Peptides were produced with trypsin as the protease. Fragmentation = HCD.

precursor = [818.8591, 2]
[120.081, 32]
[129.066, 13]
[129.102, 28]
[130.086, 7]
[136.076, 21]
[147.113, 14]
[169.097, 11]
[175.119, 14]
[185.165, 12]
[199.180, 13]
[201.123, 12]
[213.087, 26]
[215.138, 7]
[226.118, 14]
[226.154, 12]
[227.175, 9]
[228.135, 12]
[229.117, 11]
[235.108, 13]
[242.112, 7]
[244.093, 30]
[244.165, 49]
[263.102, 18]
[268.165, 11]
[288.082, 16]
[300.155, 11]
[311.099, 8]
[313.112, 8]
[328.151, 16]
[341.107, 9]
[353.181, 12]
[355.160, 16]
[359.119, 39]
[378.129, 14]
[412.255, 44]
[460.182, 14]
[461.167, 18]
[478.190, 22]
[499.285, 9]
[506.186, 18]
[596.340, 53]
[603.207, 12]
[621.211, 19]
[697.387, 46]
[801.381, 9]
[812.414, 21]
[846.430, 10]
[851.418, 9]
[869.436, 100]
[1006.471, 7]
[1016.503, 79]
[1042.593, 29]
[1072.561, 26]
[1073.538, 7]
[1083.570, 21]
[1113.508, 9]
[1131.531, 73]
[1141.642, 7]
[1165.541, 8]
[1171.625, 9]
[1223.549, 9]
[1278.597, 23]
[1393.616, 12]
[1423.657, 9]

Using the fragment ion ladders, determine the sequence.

With a charge of 2+, the precursor at m/z 818.8591 amounts to 1635.704 Da as a neutral molecule.

y series, read from the C-terminus, starting from water plus a proton (19.018):
y1 147.113: +128.095 = K
y2 244.165: +97.052 = P
y4 412.255: +168.090 = maybe A + P; order not shown
y5 499.285: +87.030 = S
y6 596.340: +97.055 = P
y7 697.387: +101.047 = T
y8 812.414: +115.027 = D
y9 869.436: +57.022 = G
y10 1016.503: +147.067 = F
y11 1131.531: +115.028 = D
y12 1278.597: +147.066 = F
y13 1393.616: +115.019 = D
Subtracting the last y ion from MH+: 243.09 = maybe D + Q, or E + N, or G + W; order not shown

Start at 1.007 (a proton) and follow the b series from the N-terminus:
b? 129.066: +128.059 = maybe Q, or A + G; order not shown
b? 244.093: +115.027 = D
b? 359.119: +115.026 = D
b? 506.186: +147.067 = F
b? 621.211: +115.025 = D

Combined: [gap 128.059]DDFDFGDTPS[gap 168.090]PK. These steps give only the mass of each gap.

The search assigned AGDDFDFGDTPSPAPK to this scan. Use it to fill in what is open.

128.059 Da is AG, whose residues add up to 128.059.
168.090 Da is PA, whose residues add up to 168.090.
Whole peptide: calculated 1635.705 Da, measured 1635.704.

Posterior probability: 99%
Marked peaks: y1 147.113, y2 244.165, y4 412.255, y5 499.285, y6 596.340, y7 697.387, y8 812.414, y9 869.436, y10 1016.503, y11 1131.531, y12 1278.597, y13 1393.616, b2 129.066, b3 244.093, b4 359.119, b5 506.186, b6 621.211, y1-H2O 129.102, y1-NH3 130.086, y2-H2O 226.154, y9-H2O 851.418, b4-H2O 341.107, b6-H2O 603.207, a5 478.190, internal-PA 169.097, internal-DF-CO 235.108, internal-DF 263.102, internal-GDD 288.082, internal-PSPA 353.181, internal-DDF 378.129, Imm-F 120.081